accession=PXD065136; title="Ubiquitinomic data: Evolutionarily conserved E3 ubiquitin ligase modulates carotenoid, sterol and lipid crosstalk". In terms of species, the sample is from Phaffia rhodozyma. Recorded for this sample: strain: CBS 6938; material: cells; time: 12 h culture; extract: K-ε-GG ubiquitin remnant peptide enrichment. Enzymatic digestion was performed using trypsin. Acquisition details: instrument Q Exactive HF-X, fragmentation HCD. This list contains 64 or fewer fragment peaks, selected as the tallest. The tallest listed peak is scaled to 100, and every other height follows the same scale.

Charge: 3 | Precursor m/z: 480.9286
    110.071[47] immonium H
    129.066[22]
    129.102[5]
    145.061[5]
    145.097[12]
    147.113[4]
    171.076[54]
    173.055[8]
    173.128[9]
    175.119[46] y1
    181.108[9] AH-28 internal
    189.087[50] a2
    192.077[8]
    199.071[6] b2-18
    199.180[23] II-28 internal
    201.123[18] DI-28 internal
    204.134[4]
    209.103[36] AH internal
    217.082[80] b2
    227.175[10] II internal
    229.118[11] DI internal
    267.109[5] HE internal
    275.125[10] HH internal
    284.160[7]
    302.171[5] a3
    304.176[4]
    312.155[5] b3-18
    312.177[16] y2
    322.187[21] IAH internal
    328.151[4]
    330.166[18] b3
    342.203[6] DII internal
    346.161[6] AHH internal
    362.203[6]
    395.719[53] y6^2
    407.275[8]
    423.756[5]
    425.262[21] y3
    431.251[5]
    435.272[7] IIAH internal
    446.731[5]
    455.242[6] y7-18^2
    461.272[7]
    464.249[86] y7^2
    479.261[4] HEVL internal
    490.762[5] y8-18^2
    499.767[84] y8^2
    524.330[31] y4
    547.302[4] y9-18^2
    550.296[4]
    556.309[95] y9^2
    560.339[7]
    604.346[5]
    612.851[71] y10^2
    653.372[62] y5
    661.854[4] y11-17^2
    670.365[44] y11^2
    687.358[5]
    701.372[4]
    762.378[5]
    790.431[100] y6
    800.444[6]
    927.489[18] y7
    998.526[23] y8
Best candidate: TDIIAHHEVLHR
Assignment confidence: 0.99
Elemental formula: C63H101N21O18
Error: +0.4 ppm
Share of listed intensity explained: 84%
Cleavages seen: 11 of 11